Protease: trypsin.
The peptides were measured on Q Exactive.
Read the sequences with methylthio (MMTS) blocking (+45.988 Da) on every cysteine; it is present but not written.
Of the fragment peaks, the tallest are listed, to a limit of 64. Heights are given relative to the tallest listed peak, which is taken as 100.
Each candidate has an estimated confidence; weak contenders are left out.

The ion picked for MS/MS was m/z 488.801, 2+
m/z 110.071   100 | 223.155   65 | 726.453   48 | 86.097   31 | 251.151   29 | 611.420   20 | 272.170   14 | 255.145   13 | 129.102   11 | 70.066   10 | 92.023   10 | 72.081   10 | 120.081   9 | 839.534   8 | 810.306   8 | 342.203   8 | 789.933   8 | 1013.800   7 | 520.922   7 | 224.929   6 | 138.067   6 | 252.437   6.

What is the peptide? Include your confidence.
HIDLIIPR
Reliability: confident
Lower-ranked matches: n/a

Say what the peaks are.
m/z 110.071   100 [Imm-H] | 223.155   65 [a2] | 726.453   48 [y6] | 86.097   31 [Imm-L/I] | 251.151   29 [b2] | 611.420   20 [y5] | 272.170   14 [y2] | 255.145   13 [y2-NH3] | 129.102   11 [?] | 70.066   10 [Imm-P] | 92.023   10 [?] | 72.081   10 [?] | 120.081   9 [?] | 839.534   8 [y7] | 810.306   8 [?] | 342.203   8 [int IDL] | 789.933   8 [?] | 1013.800   7 [?] | 520.922   7 [?] | 224.929   6 [?] | 138.067   6 [?] | 252.437   6 [?].

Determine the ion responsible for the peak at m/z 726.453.
The ion at m/z 726.453 is y6, corresponding to the last 6 residues (DLIIPR), charge 1+.